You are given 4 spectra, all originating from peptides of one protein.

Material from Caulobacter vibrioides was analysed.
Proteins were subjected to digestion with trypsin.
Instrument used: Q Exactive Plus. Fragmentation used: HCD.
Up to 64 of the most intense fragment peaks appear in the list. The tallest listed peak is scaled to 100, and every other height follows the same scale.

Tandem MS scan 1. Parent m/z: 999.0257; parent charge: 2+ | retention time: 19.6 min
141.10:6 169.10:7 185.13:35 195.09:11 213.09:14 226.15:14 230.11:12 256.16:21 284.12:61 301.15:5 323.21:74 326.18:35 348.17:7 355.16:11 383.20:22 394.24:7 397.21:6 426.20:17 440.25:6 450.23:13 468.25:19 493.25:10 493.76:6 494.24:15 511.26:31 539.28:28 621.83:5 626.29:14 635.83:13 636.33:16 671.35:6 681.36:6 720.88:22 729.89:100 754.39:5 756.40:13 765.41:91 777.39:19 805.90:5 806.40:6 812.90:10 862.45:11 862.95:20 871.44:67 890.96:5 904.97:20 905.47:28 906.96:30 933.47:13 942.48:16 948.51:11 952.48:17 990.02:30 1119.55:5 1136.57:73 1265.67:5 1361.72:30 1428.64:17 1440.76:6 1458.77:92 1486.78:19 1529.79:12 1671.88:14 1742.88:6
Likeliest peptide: LAAPDAPPKPSPTKDQGHGL
Confidence in the match: 0.99
Peak assignments: 326.18: y3+; 383.20: y4+; 511.26: y5+; 626.29: y6+; 754.39: y7+; 952.48: y9+; 1136.57: y11+; 1361.72: y13+; 681.36: y13++; 1458.77: y14+; 729.89: y14++; 1529.79: y15+; 765.41: y15++; 871.44: y17++; 906.96: y18++; 942.48: y19++; 185.13: b2+; 256.16: b3+; 468.25: b5+; 539.28: b6+; 636.33: b7+; 1486.78: b15+; 1671.88: b17+; 904.97: b18++; 933.47: b19++; 1119.55: y11-NH3+; 1440.76: y14-H2O+; 720.88: y14-H2O++; 756.40: y15-H2O++; 862.45: y17-H2O++; 450.23: b5-H2O+; 440.25: a5+; 990.02: prec-H2O++; 141.10: int. AP-CO; 169.10: int. AP; 195.09: int. GH; 213.09: int. PD; 226.15: int. PK; 284.12: int. APD; 323.21: int. PPK; 355.16: int. AAPD; 394.24: int. APPK; 862.95: y17-H2O++ 13C; 905.47: b18++ 13C

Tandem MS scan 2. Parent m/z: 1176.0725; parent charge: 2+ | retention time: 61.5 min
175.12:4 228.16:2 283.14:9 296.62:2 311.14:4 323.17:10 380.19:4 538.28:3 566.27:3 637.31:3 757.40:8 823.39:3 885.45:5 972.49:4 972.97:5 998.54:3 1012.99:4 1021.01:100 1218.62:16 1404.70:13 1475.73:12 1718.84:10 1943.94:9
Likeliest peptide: FYPPQGWAWGYIQSGGGPVQR
Confidence in the match: 0.99
Peak assignments: 175.12: y1+; 757.40: y8+; 885.45: y9+; 998.54: y10+; 1218.62: y12+; 1404.70: y13+; 1475.73: y14+; 1718.84: y16+; 1943.94: y18+; 972.49: y18++; 1021.01: y19++; 311.14: b2+; 283.14: a2+; 380.19: a3+; 323.17: int. PPQ; 566.27: int. PPQGW; 637.31: int. PPQGWA

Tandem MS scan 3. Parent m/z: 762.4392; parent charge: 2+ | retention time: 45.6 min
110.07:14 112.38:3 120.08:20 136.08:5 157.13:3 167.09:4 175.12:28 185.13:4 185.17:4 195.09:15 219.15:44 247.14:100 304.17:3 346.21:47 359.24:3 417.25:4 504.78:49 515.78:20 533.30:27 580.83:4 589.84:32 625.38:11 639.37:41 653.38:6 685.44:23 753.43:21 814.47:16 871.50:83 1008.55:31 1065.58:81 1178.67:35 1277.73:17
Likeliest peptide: FVVLGHGEGGLVALR
Confidence in the match: 0.99
Peak assignments: 175.12: y1+; 359.24: y3+; 685.44: y7+; 814.47: y8+; 871.50: y9+; 1008.55: y10+; 504.78: y10++; 1065.58: y11+; 533.30: y11++; 1178.67: y12+; 589.84: y12++; 1277.73: y13+; 639.37: y13++; 247.14: b2+; 346.21: b3+; 653.38: b6+; 580.83: y12-H2O++; 219.15: a2+; 625.38: a6+; 753.43: prec-H2O++; 157.13: int. AL-CO; 167.09: int. GH-CO; 185.13: int. AL; 195.09: int. GH; 110.07: immonium H; 120.08: immonium F

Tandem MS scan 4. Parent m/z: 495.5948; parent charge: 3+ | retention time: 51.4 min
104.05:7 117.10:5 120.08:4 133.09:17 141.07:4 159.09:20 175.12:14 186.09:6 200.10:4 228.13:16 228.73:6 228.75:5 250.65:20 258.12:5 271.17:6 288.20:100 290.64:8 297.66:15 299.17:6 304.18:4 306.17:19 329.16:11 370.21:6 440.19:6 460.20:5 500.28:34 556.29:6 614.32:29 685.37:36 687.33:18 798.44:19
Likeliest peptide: VQAAWMLANPDLR
Confidence in the match: 0.99
Peak assignments: 175.12: y1+; 288.20: y2+; 500.28: y4+; 250.65: y4++; 614.32: y5+; 685.37: y6+; 798.44: y7+; 228.13: b2+; 299.17: b3+; 370.21: b4+; 556.29: b5+; 687.33: b6+; 271.17: a3+; 186.09: int. AN; 200.10: int. QA; 258.12: int. AW; 329.16: int. AAW; 460.20: int. AAWM; 104.05: immonium M; 159.09: immonium W

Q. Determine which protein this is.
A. Lysophospholipase L2 (CCNA_01808, A0A0H3C897).

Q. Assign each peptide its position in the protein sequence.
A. FYPPQGWAWGYIQSGGGPVQR (43-63), FVVLGHGEGGLVALR (153-167), VQAAWMLANPDLR (241-253), LAAPDAPPKPSPTKDQGHGL (339-358).

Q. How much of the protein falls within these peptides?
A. The protein has 358 residues and they cover 69 of them (19%).